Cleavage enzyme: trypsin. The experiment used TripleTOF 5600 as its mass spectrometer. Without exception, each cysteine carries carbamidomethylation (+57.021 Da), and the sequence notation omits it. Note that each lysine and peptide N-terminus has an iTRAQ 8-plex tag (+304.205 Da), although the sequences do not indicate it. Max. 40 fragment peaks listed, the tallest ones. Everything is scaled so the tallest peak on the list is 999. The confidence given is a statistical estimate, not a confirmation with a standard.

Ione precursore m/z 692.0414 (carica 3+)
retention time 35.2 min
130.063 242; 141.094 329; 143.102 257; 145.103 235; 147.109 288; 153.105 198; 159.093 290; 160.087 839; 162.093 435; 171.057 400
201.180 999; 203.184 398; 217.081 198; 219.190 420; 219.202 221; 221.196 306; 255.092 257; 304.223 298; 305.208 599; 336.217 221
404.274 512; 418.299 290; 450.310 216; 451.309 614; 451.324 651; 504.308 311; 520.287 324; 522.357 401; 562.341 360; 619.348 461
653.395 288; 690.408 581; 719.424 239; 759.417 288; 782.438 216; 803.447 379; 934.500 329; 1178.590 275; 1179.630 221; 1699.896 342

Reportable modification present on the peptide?
No, none.

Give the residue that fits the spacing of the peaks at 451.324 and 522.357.
Spacing 71.033 -> alanine (A), residue mass 71.037.

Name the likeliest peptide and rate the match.
VSAQCLSEIEMAK (confident, 99%)

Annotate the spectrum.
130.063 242 ?; 141.094 329 ?; 143.102 257 ?; 145.103 235 ?; 147.109 288 ?; 153.105 198 ?; 159.093 290 ?; 160.087 839 ?; 162.093 435 ?; 171.057 400 ?
201.180 999 ?; 203.184 398 ?; 217.081 198 ?; 219.190 420 ?; 219.202 221 ?; 221.196 306 ?; 255.092 257 ?; 304.223 298 ?; 305.208 599 ?; 336.217 221 ?
404.274 512 b1; 418.299 290 ?; 450.310 216 ?; 451.309 614 ?; 451.324 651 y1; 504.308 311 ?; 520.287 324 ?; 522.357 401 y2; 562.341 360 b3; 619.348 461 ?
653.395 288 y3; 690.408 581 b4; 719.424 239 ?; 759.417 288 ?; 782.438 216 y4; 803.447 379 ?; 934.500 329 ?; 1178.590 275 ?; 1179.630 221 ?; 1699.896 342 ?